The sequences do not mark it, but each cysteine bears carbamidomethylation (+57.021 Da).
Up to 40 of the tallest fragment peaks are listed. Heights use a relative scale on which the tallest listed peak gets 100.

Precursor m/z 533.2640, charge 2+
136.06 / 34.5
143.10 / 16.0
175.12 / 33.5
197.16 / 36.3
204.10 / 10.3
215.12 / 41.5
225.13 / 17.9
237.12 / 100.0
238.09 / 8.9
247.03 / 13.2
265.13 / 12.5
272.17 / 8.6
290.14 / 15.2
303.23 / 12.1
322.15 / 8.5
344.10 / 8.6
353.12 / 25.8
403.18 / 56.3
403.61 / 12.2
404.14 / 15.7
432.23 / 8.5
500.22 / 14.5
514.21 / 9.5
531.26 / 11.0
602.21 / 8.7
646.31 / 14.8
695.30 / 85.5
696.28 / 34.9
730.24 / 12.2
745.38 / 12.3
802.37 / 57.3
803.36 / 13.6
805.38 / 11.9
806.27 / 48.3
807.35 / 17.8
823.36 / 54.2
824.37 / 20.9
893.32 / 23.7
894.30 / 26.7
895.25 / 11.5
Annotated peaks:
* 136.06 = immonium Y
* 175.12 = y1
* 215.12 = a2
* 225.13 = b2-18
* 272.17 = y2-18
* 290.14 = y2
* 353.12 = b3-18
* 403.18 = y3
* 514.21 = y4-18
* 646.31 = b5-17
* 695.30 = y5
* 696.28 = y5 13C
* 805.38 = y6-18
* 823.36 = y6
* 824.37 = y6 13C
Peptide candidates: {"EIQYELDR": "confident, 99%"}
Chemical formula: C46H72N12O17
Precursor mass error: -0.4 ppm
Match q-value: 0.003
From protein: Chorismate synthase (aroC, Q110N5)
Taxon: Trichodesmium erythraeum
Precursor neutral mass: 1064.513 Da
Order not fixed by the main ion series: E1-I2, Y4-E5

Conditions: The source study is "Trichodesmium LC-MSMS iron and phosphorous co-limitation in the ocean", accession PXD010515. Taxonomy: Trichodesmium erythraeum IMS101. The sample: strain: IMS101. The protein sample was treated with trypsin for digestion. Data were collected on Orbitrap Fusion. MS2 resolution: low (0.5 m/z tolerance).